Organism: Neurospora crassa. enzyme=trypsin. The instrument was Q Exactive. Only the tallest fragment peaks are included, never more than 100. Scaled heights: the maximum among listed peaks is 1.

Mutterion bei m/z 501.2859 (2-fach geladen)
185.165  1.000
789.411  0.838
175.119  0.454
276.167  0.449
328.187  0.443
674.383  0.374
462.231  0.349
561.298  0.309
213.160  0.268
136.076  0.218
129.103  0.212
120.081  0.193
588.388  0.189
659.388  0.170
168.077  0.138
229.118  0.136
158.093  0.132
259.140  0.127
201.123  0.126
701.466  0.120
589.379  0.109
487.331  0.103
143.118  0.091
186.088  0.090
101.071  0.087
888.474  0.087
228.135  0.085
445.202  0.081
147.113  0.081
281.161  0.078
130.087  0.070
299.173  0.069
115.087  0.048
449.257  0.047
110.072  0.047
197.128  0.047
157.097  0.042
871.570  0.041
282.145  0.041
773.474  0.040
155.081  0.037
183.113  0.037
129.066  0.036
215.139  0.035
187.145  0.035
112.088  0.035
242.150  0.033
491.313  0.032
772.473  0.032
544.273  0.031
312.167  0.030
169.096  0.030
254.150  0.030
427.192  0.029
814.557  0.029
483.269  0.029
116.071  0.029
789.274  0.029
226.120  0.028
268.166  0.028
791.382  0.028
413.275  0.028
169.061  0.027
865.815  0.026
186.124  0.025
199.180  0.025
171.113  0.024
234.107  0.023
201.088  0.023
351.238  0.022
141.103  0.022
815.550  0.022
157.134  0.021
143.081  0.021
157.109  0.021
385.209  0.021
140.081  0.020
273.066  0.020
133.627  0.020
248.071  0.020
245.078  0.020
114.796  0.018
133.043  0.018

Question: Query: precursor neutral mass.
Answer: Evaluating 2 × (m/z − 1.00728) gives 1000.557 Da.

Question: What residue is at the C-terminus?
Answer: It is arginine (R).

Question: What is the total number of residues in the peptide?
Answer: 9 amino acid residues.

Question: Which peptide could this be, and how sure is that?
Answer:
* LVDLVGETR (prob. 0.99)

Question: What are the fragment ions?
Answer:
mz,ion
185.165,a2
789.411,y7
175.119,y1
276.167,y2
328.187,b3
674.383,y6
462.231,y4
561.298,y5
213.160,b2
129.103,internal-VG-CO
229.118,internal-DL
158.093,y1-NH3
259.140,y2-NH3
201.123,internal-DL-CO
888.474,y8
445.202,y4-NH3
157.097,internal-VG
112.088,imm(R-NH3)
544.273,y5-NH3
157.109,y1-H2O
385.209,internal-DLVG